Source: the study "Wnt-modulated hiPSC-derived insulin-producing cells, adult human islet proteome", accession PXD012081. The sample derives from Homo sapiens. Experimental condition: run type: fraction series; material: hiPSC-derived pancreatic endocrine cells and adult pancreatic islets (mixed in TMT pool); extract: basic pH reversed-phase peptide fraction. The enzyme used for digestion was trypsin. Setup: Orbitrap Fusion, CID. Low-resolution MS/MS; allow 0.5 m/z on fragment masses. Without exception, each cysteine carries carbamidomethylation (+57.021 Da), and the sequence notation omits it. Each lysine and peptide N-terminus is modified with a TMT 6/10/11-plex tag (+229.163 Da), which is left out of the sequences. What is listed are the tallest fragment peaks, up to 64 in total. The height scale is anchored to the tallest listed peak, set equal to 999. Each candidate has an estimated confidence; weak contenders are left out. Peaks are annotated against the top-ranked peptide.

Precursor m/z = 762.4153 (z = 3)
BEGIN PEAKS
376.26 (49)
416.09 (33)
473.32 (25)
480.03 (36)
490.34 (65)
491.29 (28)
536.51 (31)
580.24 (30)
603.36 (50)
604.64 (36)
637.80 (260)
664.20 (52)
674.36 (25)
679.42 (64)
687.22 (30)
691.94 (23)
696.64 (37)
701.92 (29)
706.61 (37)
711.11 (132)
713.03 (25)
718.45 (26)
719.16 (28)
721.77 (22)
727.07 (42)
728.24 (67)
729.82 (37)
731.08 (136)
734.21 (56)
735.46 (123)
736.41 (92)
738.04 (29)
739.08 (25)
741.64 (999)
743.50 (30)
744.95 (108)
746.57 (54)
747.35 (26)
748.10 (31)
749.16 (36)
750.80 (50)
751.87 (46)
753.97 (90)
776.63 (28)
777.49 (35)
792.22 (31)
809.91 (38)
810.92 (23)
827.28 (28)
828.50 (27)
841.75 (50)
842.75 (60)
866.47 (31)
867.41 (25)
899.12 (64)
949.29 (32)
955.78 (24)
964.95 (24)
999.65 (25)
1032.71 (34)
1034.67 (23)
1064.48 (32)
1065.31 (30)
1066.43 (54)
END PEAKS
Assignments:
376.26 → y1
490.34 → y2
603.36 → y3
637.80 → b7(2+)
711.11 → b8(2+)
491.29 → y2 M+1
Assignment: NKEQLSDM[Oxidation]MMINK
Certainty: 80%
Other candidates: NKEQLSDMM[Oxidation]MINK [15%]
Positional isomers that this scan does not fully resolve.
Protein match: Ras GTPase-activating-like protein IQGAP1 (IQGAP1, P46940); Protein positions: 941-953